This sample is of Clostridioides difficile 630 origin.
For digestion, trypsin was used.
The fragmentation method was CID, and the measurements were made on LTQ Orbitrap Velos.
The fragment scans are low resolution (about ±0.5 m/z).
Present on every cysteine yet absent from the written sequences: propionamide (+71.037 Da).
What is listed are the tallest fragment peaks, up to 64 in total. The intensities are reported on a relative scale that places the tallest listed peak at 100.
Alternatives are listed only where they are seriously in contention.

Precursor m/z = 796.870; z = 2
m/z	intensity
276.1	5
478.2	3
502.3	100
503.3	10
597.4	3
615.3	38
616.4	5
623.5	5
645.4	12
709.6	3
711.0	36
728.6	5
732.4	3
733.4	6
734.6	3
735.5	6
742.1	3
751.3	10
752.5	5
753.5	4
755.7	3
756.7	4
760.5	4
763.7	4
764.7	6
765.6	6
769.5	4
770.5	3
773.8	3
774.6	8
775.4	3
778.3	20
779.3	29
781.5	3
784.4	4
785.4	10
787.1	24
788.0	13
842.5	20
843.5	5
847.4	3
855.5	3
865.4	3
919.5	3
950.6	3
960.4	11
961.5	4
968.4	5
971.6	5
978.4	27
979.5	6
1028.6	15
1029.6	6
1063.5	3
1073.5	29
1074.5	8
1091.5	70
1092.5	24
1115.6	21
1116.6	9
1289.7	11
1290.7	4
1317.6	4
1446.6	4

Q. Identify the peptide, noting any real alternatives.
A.
* TAMCSGEGGILPEEK: confident

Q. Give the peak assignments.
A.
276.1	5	none
478.2	3	b4
502.3	100	y4
503.3	10	y4+i
597.4	3	y5-18
615.3	38	y5
616.4	5	y5+i
623.5	5	none
645.4	12	y12^2
709.6	3	none
711.0	36	y13^2
728.6	5	none
732.4	3	none
733.4	6	b7-18
734.6	3	none
735.5	6	none
742.1	3	none
751.3	10	b7
752.5	5	b7+i
753.5	4	none
755.7	3	none
756.7	4	none
760.5	4	none
763.7	4	none
764.7	6	none
765.6	6	none
769.5	4	none
770.5	3	none
773.8	3	none
774.6	8	none
775.4	3	none
778.3	20	none
779.3	29	none
781.5	3	none
784.4	4	none
785.4	10	y7
787.1	24	none
788.0	13	none
842.5	20	y8
843.5	5	y8+i
847.4	3	b9-18
855.5	3	none
865.4	3	b9
919.5	3	none
950.6	3	none
960.4	11	b10-18
961.5	4	b10-18+i
968.4	5	none
971.6	5	y9
978.4	27	b10
979.5	6	b10+i
1028.6	15	y10
1029.6	6	y10+i
1063.5	3	a11
1073.5	29	b11-18
1074.5	8	b11-18+i
1091.5	70	b11
1092.5	24	b11+i
1115.6	21	y11
1116.6	9	y11+i
1289.7	11	y12
1290.7	4	y12+i
1317.6	4	b13
1446.6	4	b14

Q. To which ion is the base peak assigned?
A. m/z 502.3 is identified as y4, representing the last 4 residues (PEEK), charge 1+.

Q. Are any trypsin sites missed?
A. No missed cleavages.

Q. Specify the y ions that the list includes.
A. y4, y5, y7, y8, y9, y10, y11, y12 and y13.

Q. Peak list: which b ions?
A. b4, b7, b9, b10, b11, b13 and b14.